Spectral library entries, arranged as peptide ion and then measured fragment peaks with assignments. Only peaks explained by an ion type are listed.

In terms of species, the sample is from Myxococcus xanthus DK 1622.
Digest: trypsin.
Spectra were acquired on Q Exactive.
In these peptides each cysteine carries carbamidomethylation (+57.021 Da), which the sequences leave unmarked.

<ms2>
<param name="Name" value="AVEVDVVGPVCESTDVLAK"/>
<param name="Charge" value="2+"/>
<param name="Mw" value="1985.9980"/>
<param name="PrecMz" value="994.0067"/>
<mzs>143.118 147.113 169.133 171.113 187.107 197.128 201.123 211.107 215.102 218.150 229.118 254.150 300.156 314.170 326.136 328.187 331.235 344.145 371.231 399.224 430.303 443.216 486.257 496.238 514.251 545.326 585.325 595.307 609.804 613.320 638.318 646.373 687.849 712.390 733.405 862.449 1022.485 1218.603 1257.611 1275.625 1356.675 1374.697 1473.766 1588.790</mzs>
<intensities>201 69 22 370 19 18 63 49 60 74 124 29 417 115 109 30 97 179 23 125 46 161 30 141 525 24 75 49 20 454 22 32 18 62 94 30 115 478 56 1000 25 388 70 126</intensities>
<annotation>"a2" "y1" "PV-CO internal" "b2" "VD-CO internal" "PV internal" "y2-NH3" "VE-H2O internal" "VD internal" "y2" "VE internal" "VGP internal" "b3" "VDV internal" "EVD-H2O internal" "VEV internal" "y3" "EVD internal" "a4" "b4" "y4" "VEVD internal" "a5" "b5-H2O" "b5" "y5" "a6" "b6-H2O" "y11^2+" "b6" "y12^2+" "y6" "y13^2+" "b7" "y7" "y8" "y9" "y11" "y12-H2O" "y12" "y13-H2O" "y13" "y14" "y15"</annotation>
</ms2>
ID confidence: high

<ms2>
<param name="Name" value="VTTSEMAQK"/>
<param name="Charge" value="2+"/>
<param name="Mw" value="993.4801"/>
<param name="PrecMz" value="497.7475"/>
<mzs>72.082 74.061 84.045 84.081 101.071 102.055 104.053 129.102 130.087 147.113 173.128 183.113 201.123 257.160 258.144 275.171 346.209 477.249 606.291 693.323 794.371 895.412</mzs>
<intensities>1000 190 147 176 70 90 272 327 108 233 461 93 225 32 104 83 91 71 80 163 336 210</intensities>
<annotation>"immonium V" "immonium T" "immonium E-H2O" "immonium K-NH3" "immonium Q" "immonium E" "immonium M" "y1-H2O" "y1-NH3" "y1" "a2" "b2-H2O" "b2" "y2-H2O" "y2-NH3" "y2" "y3" "y4" "y5" "y6" "y7" "y8"</annotation>
</ms2>
ID confidence: high

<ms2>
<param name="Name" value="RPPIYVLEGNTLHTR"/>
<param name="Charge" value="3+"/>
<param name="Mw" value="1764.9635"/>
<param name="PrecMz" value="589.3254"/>
<mzs>136.076 158.092 175.119 185.165 198.088 207.115 213.159 215.140 216.098 243.133 273.120 276.167 314.184 363.719 396.199 399.713 413.225 436.304 447.271 455.229 464.299 520.774 526.311 583.654 627.361 698.434 726.431 741.403 781.398 798.421 811.518 839.514 909.462 910.442 927.464 968.559 1025.579 1040.546 1139.626</mzs>
<intensities>813 66 607 81 55 103 58 104 129 87 63 175 120 113 85 69 312 60 199 69 334 84 233 62 1000 238 724 154 145 569 105 255 96 156 553 132 91 300 88</intensities>
<annotation>"immonium Y" "y1-NH3" "y1" "VL-CO internal" "NT-H2O internal" "y3^2+" "VL internal" "TL internal" "NT internal" "LE internal" "GNT internal" "y2" "b5^2+" "b6^2+" "y3-NH3" "y7^2+" "y3" "a4" "b4-NH3" "y8-H2O^2+" "b4" "y9^2+" "y4" "precursor-NH3^3+" "b5" "a6" "b6" "y6" "y7-NH3" "y7" "a7" "b7" "y8-H2O" "y8-NH3" "y8" "b8" "b9" "y9" "b10"</annotation>
</ms2>
ID confidence: fairly high